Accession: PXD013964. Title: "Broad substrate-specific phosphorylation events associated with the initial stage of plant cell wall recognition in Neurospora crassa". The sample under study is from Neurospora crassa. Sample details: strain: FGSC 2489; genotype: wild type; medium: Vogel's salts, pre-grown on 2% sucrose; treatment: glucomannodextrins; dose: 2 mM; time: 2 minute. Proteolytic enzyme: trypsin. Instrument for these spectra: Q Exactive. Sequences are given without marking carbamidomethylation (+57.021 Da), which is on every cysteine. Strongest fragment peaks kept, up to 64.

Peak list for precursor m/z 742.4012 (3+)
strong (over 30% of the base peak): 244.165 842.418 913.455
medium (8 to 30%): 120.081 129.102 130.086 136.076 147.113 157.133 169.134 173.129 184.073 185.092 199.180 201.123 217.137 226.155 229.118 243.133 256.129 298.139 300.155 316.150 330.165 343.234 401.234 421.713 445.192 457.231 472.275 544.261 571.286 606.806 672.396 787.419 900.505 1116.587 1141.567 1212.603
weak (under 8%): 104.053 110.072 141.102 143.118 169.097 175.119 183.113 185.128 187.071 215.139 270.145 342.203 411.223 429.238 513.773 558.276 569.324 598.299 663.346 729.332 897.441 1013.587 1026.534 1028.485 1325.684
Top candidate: IMRPATGDALDALLDSIEVPK (confidence 0.99)
Modifications: none
Precursor error: +2.0 ppm
Bonds covered: 14 of 20
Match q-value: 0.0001
Taxon: Neurospora crassa
Measured neutral mass: 2224.182 Da
Stretches of unproven order: I1-R3, P4-A5, T6-D8, S16-I17
Assignments: 147.113 y1 | 244.165 y2 | 343.234 y3 | 472.275 y4 | 672.396 y6 | 787.419 y7 | 900.505 y8 | 1013.587 y9 | 401.234 b3 | 201.123 b3++ | 569.324 b5 | 842.418 b8 | 421.713 b8++ | 913.455 b9 | 457.231 b9++ | 1026.534 b10 | 513.773 b10++ | 1141.567 b11 | 571.286 b11++ | 1212.603 b12 | 606.806 b12++ | 1325.684 b13 | 663.346 b13++ | 129.102 y1-H2O | 130.086 y1-NH3 | 226.155 y2-H2O | 217.137 a2 | 141.102 PA-CO internal | 157.133 AL-CO internal | 169.097 PA internal | 185.128 AL internal | 187.071 DA internal | 215.139 IE-CO internal | 229.118 LD internal | 243.133 IE internal | 270.145 PAT internal | 298.139 LDS-H2O internal | 300.155 DAL internal | 316.150 LDS internal | 330.165 SIE internal | 342.203 LLD internal | 445.192 DSIE internal | 104.053 imm. M